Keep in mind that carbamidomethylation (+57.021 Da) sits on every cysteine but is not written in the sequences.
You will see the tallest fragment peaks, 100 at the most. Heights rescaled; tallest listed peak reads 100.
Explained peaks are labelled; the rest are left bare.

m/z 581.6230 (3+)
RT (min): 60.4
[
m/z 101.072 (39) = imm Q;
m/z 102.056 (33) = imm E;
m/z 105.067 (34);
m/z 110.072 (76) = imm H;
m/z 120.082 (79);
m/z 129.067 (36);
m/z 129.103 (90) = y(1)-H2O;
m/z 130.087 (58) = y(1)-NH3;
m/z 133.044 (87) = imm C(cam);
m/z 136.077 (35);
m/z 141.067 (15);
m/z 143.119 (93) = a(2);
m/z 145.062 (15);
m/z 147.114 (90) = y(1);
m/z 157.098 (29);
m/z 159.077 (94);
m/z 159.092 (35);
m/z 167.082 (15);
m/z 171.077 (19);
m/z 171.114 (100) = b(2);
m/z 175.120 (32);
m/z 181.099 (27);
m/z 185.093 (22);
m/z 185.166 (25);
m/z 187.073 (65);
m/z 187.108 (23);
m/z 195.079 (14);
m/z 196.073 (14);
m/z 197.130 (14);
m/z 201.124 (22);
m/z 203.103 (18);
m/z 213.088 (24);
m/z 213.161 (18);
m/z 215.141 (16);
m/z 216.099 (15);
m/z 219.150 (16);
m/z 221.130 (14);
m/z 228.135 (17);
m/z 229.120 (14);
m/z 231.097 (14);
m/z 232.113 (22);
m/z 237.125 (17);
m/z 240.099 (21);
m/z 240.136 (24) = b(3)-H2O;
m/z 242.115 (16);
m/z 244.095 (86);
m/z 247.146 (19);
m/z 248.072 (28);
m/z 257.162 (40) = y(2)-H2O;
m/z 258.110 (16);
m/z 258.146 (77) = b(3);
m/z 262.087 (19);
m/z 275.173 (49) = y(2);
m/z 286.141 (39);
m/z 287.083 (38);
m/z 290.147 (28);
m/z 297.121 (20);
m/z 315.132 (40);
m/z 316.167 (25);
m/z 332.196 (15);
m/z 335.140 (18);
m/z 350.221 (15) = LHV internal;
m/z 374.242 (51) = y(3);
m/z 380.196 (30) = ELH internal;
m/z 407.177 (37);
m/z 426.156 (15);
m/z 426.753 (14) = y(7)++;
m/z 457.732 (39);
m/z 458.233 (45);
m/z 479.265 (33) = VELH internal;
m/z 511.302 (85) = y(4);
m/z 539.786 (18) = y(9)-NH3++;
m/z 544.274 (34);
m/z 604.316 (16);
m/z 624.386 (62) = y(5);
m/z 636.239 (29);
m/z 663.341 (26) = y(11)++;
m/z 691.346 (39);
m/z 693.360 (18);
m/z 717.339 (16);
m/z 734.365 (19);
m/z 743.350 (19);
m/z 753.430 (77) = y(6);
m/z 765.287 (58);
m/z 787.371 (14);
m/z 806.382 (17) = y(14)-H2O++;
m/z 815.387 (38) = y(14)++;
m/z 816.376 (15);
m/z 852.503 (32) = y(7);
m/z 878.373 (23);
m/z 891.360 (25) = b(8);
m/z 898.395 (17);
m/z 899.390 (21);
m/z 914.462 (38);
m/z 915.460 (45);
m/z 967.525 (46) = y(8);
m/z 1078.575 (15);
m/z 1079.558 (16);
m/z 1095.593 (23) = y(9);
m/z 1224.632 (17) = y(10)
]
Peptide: IGSCTQ(deam)QDVELHVQK
Estimated confidence: very likely
Lower-ranked matches: IGSCTQQ(deam)DVELHVQK (long shot)
Localization is not certain.
Modified residues: deamidation on Q6 | Elemental formula: C72H119N21O27S | Monoisotopic mass: 1741.8305 Da | Mass error: +9.6 ppm | Explained intensity: 44% | Observed mass: 1741.847 Da

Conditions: Sample origin: Homo sapiens. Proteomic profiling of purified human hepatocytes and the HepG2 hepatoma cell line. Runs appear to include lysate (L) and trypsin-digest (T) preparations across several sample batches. For digestion, trypsin was used. Fragmentation = HCD.